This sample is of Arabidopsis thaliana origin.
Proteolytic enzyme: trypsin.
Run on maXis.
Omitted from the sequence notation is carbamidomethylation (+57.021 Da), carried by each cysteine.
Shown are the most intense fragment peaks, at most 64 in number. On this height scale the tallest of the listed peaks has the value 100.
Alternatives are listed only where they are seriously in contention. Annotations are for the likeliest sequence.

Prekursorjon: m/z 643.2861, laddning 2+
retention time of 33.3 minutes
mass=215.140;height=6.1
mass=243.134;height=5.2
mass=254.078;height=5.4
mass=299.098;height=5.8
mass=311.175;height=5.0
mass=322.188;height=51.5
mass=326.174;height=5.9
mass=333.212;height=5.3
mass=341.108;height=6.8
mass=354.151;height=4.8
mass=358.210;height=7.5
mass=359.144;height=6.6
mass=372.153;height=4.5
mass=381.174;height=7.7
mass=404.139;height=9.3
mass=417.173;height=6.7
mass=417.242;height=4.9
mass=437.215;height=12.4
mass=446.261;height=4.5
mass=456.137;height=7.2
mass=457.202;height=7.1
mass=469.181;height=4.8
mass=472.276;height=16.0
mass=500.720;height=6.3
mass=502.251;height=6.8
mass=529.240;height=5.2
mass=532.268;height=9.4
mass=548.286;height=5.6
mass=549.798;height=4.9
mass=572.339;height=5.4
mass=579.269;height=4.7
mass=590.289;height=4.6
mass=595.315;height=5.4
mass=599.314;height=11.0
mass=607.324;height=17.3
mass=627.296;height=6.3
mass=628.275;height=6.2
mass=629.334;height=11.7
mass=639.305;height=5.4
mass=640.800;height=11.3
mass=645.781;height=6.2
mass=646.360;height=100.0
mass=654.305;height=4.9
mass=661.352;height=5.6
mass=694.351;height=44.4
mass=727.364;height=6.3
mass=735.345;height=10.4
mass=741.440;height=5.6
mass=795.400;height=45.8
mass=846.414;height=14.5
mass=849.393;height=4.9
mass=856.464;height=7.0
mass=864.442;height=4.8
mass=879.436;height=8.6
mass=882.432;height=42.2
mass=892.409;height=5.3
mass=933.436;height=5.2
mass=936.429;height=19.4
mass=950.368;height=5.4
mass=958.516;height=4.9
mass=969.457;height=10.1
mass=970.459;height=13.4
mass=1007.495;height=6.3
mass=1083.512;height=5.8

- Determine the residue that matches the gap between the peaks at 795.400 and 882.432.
  Here the gap is 87.032, a match for serine (S) with its residue mass of 87.032.

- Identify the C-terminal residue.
  Arginine, R.

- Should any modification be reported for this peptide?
  No modification to report.

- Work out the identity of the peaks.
  322.188 → y(2)
437.215 → y(3)
607.324 → y(5)
694.351 → y(6)
795.400 → y(7)
882.432 → y(8)
969.457 → y(9)
1083.512 → y(10)
404.139 → b(4)
590.289 → y(5)-NH3
299.098 → b(3)-H2O

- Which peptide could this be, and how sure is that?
  1) DSNSSTSGIDFR, probability 99%

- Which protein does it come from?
  Kinesin-like protein KIN-13A (KIN13A, Q940B8), residues 578 to 589; number of other genes with the same peptide: 1.

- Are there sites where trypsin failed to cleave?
  No, none.

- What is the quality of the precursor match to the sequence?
  That is an error of -0.4 ppm, since the calculated m/z is 643.2864.

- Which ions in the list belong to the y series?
  y2, y3, y5, y6, y7, y8, y9 and y10.